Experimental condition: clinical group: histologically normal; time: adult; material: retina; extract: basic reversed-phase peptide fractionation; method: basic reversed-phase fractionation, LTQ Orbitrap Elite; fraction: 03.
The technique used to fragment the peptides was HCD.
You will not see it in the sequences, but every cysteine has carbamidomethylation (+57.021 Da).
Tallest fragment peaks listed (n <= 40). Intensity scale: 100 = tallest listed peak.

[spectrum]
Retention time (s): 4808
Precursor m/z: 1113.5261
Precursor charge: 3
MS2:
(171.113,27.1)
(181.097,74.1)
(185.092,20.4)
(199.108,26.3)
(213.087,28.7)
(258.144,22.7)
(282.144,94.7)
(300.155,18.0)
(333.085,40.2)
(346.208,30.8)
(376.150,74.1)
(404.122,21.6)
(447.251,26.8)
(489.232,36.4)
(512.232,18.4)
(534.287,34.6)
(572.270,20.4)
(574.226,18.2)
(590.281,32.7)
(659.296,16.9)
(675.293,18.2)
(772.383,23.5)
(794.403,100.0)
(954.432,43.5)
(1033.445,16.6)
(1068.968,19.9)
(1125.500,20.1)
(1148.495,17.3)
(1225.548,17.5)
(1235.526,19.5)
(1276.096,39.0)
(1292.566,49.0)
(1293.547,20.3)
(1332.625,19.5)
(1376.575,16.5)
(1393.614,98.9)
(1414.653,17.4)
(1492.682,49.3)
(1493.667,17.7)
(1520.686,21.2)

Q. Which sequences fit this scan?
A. PTTPDYLTSLLACGDLQVTGSGHCPYSTAQK
Confidence: confident, 98%
Other possibilities: none in contention

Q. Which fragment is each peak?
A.
| m/z | ion |
|---|---|
| 171.113 | a2 |
| 181.097 | b2-H2O |
| 185.092 | internal PD-CO |
| 199.108 | b2 |
| 213.087 | internal PD |
| 258.144 | y2-NH3 |
| 282.144 | b3-H2O |
| 300.155 | b3 |
| 333.085 | internal CGD |
| 346.208 | y3 |
| 376.150 | internal PDY |
| 404.122 | internal ACGD |
| 447.251 | y4 |
| 489.232 | internal PDYL |
| 512.232 | b5 |
| 534.287 | y5 |
| 590.281 | internal PDYLT |
| 675.293 | b6 |
| 794.403 | y7 |
| 954.432 | y8 |
| 1033.445 | y19(2+) |
| 1068.968 | y20(2+) |
| 1125.500 | y21(2+) |
| 1148.495 | y10 |
| 1235.526 | y11 |
| 1276.096 | y24(2+) |
| 1292.566 | y12 |
| 1332.625 | y25(2+) |
| 1376.575 | y13-NH3 |
| 1393.614 | y13 |
| 1492.682 | y14 |

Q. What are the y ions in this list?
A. y3, y4, y5, y7, y8, y10, y11, y12, y13, y14, y19, y20, y21, y24 and y25.

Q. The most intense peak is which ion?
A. That peak, m/z 794.403, is y7: the last 7 residues (PYSTAQK), charge 1+.